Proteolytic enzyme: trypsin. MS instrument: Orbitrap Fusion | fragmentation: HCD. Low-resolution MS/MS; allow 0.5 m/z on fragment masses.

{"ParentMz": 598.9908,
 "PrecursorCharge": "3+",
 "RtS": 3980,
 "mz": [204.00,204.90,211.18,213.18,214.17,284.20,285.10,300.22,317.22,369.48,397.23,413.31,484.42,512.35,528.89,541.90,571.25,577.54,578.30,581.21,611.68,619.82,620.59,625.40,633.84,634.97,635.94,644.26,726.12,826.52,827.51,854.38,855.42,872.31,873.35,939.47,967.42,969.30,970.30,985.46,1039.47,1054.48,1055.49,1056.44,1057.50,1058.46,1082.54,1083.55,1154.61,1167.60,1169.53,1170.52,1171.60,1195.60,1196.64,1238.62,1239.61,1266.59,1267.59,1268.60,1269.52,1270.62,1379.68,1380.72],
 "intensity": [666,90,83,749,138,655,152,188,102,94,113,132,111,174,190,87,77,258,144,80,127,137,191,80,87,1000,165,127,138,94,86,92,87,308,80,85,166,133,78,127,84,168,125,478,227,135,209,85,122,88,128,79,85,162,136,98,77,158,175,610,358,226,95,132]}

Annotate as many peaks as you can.
204.00 -> y2, 317.22 -> y3, 213.18 -> b2, 284.20 -> b3, 397.23 -> b4, 512.35 -> b5, 625.40 -> b6, 1154.61 -> b10, 1268.60 -> b11, 634.97 -> b11 2+, 1266.59 -> y11-NH3, 1380.72 -> y12-H2O, 1269.52 -> b11 13C

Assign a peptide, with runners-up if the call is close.
  VLAIDIDEERNPILAN, probability 99%

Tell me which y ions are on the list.
y2 and y3.

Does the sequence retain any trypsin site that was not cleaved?
Uncut after R10; total 1.

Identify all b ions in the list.
b2, b3, b4, b5, b6, b10 and b11.